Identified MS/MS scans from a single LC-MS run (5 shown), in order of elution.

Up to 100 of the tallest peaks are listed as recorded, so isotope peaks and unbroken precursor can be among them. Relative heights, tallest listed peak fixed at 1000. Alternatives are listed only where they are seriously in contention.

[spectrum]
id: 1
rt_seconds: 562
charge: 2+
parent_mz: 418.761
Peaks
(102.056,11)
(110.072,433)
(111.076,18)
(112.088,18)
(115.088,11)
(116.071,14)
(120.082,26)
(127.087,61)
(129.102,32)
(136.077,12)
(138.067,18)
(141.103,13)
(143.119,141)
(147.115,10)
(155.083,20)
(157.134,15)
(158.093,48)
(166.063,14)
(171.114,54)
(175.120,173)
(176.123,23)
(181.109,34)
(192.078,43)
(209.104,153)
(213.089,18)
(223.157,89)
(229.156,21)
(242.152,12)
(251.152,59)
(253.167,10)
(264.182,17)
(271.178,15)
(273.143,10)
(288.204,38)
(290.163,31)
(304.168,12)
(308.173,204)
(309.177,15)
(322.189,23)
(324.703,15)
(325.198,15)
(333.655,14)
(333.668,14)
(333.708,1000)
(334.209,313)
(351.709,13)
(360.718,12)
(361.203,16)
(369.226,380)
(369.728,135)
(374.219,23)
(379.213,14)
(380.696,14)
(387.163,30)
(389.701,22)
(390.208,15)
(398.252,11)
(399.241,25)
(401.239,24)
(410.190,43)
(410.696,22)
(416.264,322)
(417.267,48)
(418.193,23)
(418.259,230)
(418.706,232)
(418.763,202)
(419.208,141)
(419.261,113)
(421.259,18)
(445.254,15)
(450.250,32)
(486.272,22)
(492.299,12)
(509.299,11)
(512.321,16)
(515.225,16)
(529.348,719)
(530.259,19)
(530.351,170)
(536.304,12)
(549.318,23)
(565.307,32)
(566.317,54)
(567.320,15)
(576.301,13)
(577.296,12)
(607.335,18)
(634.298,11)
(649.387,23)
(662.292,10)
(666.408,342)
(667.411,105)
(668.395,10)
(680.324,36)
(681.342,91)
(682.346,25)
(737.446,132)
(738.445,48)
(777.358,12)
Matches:
- VAHIQLR, 0.99
Modified residues: none
Chemical formula: C37H65N13O9
Share of listed intensity explained: 77%
Species: Acididesulfobacillus acetoxydans
Identified fragments: y5++ (333.708), y4 (529.348), Imm-H (110.072), y6++ (369.226), y5 (666.408), y3 (416.264), y5++ isotope (334.209), b3 (308.173), precursor++ (418.763), y1 (175.120), y4 isotope (530.351), int AH (209.104), a2 (143.119), y6++ isotope (369.728), y6 (737.446), precursor++ isotope (419.261), y5 isotope (667.411), int HI-CO (223.157), int HI (251.152), b2 (171.114), y3 isotope (417.267), y6 isotope (738.445), y1-NH3 (158.093), y2 (288.204), int AH-CO (181.109), int AHIQ (450.250), b3-H2O (290.163), y3-NH3 (399.241), int AHI (322.189), y1 isotope (176.123), y5-NH3 (649.387), b5 (549.318), Imm-H isotope (111.076), Imm-R-NH3 (112.088), b4 (421.259), y4-NH3 (512.321), b3 isotope (309.177), y2-NH3 (271.178), int HIQ (379.213), int HIQL (492.299), int IQ (242.152), y3-H2O (398.252)

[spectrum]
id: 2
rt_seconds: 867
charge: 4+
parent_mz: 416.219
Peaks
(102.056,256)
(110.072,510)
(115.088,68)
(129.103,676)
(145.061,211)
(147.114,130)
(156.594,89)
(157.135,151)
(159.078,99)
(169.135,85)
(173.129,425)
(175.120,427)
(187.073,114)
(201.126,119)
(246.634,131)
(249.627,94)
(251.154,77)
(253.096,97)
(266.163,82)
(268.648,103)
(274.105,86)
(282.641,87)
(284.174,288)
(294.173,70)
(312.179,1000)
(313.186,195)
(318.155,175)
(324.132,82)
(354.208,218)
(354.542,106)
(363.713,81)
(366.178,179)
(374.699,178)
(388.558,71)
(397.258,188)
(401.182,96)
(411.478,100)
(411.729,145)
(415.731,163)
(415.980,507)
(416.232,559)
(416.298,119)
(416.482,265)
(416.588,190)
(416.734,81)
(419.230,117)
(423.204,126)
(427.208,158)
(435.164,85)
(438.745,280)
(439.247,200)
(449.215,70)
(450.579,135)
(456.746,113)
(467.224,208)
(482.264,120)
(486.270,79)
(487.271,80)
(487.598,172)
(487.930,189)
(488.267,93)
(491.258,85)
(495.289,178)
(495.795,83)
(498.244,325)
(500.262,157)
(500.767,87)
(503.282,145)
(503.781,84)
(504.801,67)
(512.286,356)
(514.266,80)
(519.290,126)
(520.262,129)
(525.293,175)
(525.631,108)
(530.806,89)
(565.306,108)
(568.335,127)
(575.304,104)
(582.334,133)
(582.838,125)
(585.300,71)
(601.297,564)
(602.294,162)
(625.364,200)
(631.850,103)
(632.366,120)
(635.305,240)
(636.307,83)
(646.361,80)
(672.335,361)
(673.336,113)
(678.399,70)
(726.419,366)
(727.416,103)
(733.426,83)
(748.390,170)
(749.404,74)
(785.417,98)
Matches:
- LDHTPVSGETLDIHK, 0.99
Modified residues: none
Chemical formula: C72H116N20O25
Share of listed intensity explained: 25%
Species: Acididesulfobacillus acetoxydans
Identified fragments: y1-H2O (129.103), Imm-H (110.072), y6 (726.419), y4 (512.286), y2 (284.174), Imm-E (102.056), b4 (467.224), y3 (397.258), b3 (366.178), y9++ (500.262), y1 (147.114), a2 (201.126), y7-H2O++ (419.230), y8++ (456.746), y6 isotope (727.416), y9++ isotope (500.767), b5++ (282.641), int SGE (274.105), y9-H2O++ (491.258), y2-H2O (266.163), y6++ (363.713), b4-H2O (449.215)
Another precursor seems to contribute: SLREDALKLHADHR, 4+, precursor 415.98. Ions: y1 (175.120), y2 (312.179), y3 (427.208), b4 (486.270), y4 (498.244), b5 (601.297), y5 (635.305), b6 (672.335), y6 (748.390), b7 (785.417)

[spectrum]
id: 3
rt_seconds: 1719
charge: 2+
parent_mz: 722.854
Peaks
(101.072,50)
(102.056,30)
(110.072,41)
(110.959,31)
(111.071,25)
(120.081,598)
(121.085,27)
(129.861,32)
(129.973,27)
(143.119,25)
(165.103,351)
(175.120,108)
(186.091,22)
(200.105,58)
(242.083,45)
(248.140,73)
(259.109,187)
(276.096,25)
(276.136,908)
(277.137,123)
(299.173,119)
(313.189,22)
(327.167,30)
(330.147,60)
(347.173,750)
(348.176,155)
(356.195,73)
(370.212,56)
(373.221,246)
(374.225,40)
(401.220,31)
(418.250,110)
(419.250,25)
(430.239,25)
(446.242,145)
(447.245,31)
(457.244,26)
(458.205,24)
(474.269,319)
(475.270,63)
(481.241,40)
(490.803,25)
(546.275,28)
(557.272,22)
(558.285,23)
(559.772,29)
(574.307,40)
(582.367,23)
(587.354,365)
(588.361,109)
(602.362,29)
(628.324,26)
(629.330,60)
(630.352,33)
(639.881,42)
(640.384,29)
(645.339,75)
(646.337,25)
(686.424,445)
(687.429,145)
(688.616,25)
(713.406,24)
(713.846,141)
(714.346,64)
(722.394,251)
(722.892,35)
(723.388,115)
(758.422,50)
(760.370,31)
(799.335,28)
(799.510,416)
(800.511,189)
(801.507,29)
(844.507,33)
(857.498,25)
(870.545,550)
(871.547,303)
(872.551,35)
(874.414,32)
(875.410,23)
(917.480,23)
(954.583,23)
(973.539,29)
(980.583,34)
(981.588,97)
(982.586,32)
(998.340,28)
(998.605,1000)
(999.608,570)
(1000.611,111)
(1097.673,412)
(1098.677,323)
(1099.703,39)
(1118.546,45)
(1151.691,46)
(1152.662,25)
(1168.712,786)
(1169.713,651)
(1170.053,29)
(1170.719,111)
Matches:
- QPTPFNMPDLER, 0.90
Modified residues: none
Chemical formula: C63H97N17O20S
Share of listed intensity explained: 10%
Species: Acididesulfobacillus acetoxydans
Identified fragments: Imm-F (120.081), precursor-H2O++ (713.846), a3 (299.173), y1 (175.120), precursor-H2O++ isotope (714.346), y5 (629.330), a1 (101.072), y9 (1118.546), y7 (874.414), y6 (760.370), b3 (327.167), Imm-E (102.056), y9++ (559.772), Imm-F isotope (121.085), y7 isotope (875.410)
Another precursor seems to contribute: FQAVQALVLTPTR, 2+, precursor 722.42. Ions: b2 (276.136), b3 (347.173), y3 (373.221), b4 (446.242), y4 (474.269), y5 (587.354), b6 (645.339), y6 (686.424), b7 (758.422), y7 (799.510), b8 (857.498), y8 (870.545), y9 (998.605), y10 (1097.673), y11 (1168.712)

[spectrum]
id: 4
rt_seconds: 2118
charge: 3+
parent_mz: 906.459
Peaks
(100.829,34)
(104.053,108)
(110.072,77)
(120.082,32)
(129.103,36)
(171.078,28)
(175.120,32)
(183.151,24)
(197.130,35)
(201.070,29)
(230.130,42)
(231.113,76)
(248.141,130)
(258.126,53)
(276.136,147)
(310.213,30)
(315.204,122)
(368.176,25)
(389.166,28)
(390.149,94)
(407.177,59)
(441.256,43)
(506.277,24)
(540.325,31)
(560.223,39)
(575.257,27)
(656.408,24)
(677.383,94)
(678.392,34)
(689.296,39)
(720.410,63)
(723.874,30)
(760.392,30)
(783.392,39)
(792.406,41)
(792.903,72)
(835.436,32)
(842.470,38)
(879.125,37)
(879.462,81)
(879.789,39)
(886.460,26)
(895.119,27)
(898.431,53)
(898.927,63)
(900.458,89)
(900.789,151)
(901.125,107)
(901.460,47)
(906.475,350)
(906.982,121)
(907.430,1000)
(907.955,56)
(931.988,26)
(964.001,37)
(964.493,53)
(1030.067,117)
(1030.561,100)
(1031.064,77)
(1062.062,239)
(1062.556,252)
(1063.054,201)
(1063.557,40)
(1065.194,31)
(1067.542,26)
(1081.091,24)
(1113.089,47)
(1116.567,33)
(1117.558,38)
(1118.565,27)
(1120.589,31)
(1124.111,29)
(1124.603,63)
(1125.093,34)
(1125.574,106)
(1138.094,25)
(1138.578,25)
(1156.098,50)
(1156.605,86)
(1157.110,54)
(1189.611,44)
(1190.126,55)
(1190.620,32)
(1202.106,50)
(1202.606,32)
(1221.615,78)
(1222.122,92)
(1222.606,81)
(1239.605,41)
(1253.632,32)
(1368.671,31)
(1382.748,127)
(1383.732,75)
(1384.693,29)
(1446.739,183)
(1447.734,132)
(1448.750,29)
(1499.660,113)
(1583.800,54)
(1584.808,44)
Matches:
- QFMSTPVIMVHPNDTIADTIALM[+15.9949]R, 0.99
Modified residues: oxidation on M23
Chemical formula: C118H193N31O36S3
Share of listed intensity explained: 54%
Species: Acididesulfobacillus acetoxydans
Identified fragments: y19++ isotope (1062.556), y19++ (1062.062), y19++ 2nd isotope (1063.054), y13 (1446.739), precursor-H2O+++ isotope (900.789), b2 (276.136), y13 isotope (1447.734), a2 (248.141), y19-CH4SO++ (1030.067), Imm-M (104.053), precursor-H2O+++ 2nd isotope (901.125), y19-CH4SO++ isotope (1030.561), int PVIMVH (677.383), b3-NH3 (390.149), y22++ isotope (1222.122), precursor-H2O+++ (900.458), y21++ isotope (1156.605), y22++ (1221.615), Imm-H (110.072), y19-CH4SO++ 2nd isotope (1031.064), y14++ isotope (792.903), y16-H2O++ isotope (898.927), y6 (720.410), b3 (407.177), y14 (1583.800), y21++ 2nd isotope (1157.110), y16-H2O++ (898.431), b2-H2O (258.126), y21++ (1156.098), precursor-H2O+++ 3rd isotope (901.460), b22-H2O++ (1189.611), y14 isotope (1584.808), int PVIM (441.256), y14++ (792.406), y19++ 3rd isotope (1063.557), y14-H2O++ (783.392), b10-NH3 (1117.558), y17++ (964.001), int PV (197.130), int PVIMVH isotope (678.392), b10-H2O (1116.567), y7 (835.436), y1 (175.120), b11-H2O (1253.632), Imm-F (120.082), int PVIMV (540.325), y10 (1120.589), b12 (1368.671), int PVI (310.213), y13++ (723.874), b3-H2O (389.166), b10-NH3 isotope (1118.565), b8-H2O (886.460), int MVH (368.176), y4 (506.277), y6-CH4SO (656.408)

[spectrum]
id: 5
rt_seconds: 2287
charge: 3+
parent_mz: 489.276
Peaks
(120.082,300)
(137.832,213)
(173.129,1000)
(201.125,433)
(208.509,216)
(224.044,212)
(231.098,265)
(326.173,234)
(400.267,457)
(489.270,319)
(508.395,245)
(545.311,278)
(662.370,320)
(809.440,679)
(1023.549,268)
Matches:
- SLLETLFFDPKR, 0.90
Modified residues: none
Chemical formula: C69H108N16O19
Share of listed intensity explained: 68%
Species: Acididesulfobacillus acetoxydans
Identified fragments: a2 (173.129), y6 (809.440), y3 (400.267), b2 (201.125), y5 (662.370), Imm-F (120.082), y8 (1023.549), int ET (231.098)

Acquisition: Sample from Acididesulfobacillus acetoxydans. The sample: strain: DSM 29876; material: cells; medium: anoxic basal medium with glycerol and yeast extract; time: mid-exponential phase; treatment: nitrate as electron acceptor (20 mM nitrate). Protease for the digest: trypsin. The mass spectrometer used was Orbitrap Exploris 480, with HCD as the fragmentation method.